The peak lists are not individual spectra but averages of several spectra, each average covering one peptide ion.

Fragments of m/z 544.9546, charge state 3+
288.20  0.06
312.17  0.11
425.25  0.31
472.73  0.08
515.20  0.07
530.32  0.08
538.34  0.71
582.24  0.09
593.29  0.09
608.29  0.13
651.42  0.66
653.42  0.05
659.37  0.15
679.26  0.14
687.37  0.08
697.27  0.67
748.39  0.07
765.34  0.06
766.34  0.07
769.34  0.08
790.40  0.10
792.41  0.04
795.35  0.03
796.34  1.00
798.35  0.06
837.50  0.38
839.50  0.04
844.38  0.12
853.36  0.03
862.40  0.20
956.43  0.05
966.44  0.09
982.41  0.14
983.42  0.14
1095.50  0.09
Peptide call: HLSEDDVWLLLHR
P(correct): 99%
Intensity explained: 72% | Cleavages seen: 8 of 12
Ion assignments: y2 = 312.17, y3 = 425.25, y4 = 538.34, b5 = 582.24, y5 = 651.42, b6-H2O = 679.26, b6 = 697.27, y12 2+ = 748.39, b7 = 796.34, y6 = 837.50, b8 = 982.41, b8 M+1 = 983.42, b9 = 1095.50

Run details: Sample species: Zea mays. Fragmentation technique: CID.